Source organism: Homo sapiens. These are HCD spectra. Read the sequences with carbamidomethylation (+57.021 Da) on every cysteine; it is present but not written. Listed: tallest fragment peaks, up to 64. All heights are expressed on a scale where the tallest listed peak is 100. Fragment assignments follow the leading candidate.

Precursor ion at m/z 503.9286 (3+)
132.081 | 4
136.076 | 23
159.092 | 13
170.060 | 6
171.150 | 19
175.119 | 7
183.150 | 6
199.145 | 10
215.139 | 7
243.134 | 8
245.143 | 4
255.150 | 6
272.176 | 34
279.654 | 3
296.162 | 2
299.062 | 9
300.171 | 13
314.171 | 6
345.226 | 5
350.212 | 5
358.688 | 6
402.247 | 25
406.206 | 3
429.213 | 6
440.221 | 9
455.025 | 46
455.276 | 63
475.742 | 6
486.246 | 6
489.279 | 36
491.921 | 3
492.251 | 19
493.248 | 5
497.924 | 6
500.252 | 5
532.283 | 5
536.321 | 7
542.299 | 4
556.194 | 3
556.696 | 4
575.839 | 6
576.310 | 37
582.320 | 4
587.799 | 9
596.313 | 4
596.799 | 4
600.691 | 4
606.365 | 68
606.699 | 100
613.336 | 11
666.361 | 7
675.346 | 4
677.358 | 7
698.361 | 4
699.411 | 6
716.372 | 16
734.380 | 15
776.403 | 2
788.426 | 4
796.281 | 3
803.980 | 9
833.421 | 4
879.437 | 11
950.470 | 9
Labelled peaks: 175.12: y1, 345.23: y3, 402.25: y4, 489.28: y5, 245.14: y5++, 576.31: y6, 677.36: y7, 734.38: y8, 300.17: b2, 429.21: b3, 542.30: b4, 613.34: b5, 776.40: b6, 833.42: b7, 279.65: y6-H2O++, 716.37: y8-H2O, 358.69: y8-H2O++, 879.44: y9-H2O, 440.22: y9-H2O++, 950.47: y10-H2O, 475.74: y10-H2O++, 532.28: y11-H2O++, 596.80: y12-H2O++, 272.18: a2, 497.92: prec-H2O+++, 296.16: int. EIA-H2O, 314.17: int. EIA, 136.08: immonium Y, 159.09: immonium W
Match: WIEIAYGTSSGAVR
Reliability: high, 99%
Modified residues: none
Chemical formula: C68H104N18O21
Monoisotopic mass: 1508.7623 Da
Precursor mass error: +1.1 ppm
Cleavages seen: 11 of 13
Source protein: BTB/POZ domain-containing protein KCTD3 (KCTD3, Q9Y597)
Location: 385-398
Neutral mass: 1508.764 Da